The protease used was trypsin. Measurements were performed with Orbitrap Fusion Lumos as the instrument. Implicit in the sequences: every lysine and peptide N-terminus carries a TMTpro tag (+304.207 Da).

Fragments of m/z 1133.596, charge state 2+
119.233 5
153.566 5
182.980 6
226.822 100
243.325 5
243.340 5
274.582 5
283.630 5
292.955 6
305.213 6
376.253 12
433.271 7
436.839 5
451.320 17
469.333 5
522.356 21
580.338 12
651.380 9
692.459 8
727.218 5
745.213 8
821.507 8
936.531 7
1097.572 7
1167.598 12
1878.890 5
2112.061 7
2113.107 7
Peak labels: {"451.320": "y1", "522.356": "y2", "692.459": "y4", "821.507": "y5", "936.531": "y6", "376.253": "b1", "433.271": "b2", "580.338": "b3", "651.380": "b4", "1167.598": "b9", "305.213": "intact tag"}
Best candidate: AGFATSQEAYDEAVAK (prob. 99%)
Elemental formula: C88[13C]14H158N20[15N]4O33
Monoisotopic mass: 2265.1774 Da
Backbone bonds with an ion: 10 of 15
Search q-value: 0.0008
Residues whose order the peaks leave open: T5-A9, A13-V14